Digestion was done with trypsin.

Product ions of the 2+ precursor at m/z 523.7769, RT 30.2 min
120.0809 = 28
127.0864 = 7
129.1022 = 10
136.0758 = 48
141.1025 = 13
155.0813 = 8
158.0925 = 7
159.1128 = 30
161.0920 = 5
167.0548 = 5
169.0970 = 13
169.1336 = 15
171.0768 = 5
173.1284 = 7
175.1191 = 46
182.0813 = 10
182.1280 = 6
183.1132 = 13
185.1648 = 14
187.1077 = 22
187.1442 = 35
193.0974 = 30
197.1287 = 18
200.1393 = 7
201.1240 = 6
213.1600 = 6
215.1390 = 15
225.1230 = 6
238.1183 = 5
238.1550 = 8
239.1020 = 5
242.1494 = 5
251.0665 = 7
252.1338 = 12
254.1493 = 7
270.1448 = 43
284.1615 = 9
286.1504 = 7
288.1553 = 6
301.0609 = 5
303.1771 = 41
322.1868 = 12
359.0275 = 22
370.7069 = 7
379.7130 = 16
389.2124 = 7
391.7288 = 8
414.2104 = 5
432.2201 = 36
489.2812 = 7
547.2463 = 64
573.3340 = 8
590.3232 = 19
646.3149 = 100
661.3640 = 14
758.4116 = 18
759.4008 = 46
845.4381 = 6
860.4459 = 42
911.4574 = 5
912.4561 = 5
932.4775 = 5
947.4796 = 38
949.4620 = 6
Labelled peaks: 175.1191 is y1 | 303.1771 is y2 | 432.2201 is y3 | 547.2463 is y4 | 646.3149 is y5 | 759.4008 is y6 | 860.4459 is y7 | 947.4796 is y8 | 187.1077 is b2 | 288.1553 is b3 | 158.0925 is y1-NH3 | 286.1504 is y2-NH3 | 414.2104 is y3-H2O | 169.0970 is b2-H2O | 270.1448 is b3-H2O | 159.1128 is a2 | 185.1648 is internal LV-CO | 187.1442 is internal TL-CO | 197.1287 is internal TL-H2O | 213.1600 is internal LV | 215.1390 is internal TL
Likeliest peptide: VSTLVDEQR
Assignment confidence: 99%
Formula: C43H75N13O17
Theoretical neutral mass: 1045.5404 Da
Intensity explained: 58%
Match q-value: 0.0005
Source protein: Protein translocase subunit SecA (secA, A0A918UL24)
Taxon: Echinicola pacifica
Observed mass: 1045.539 Da
Residues whose order the peaks leave open: none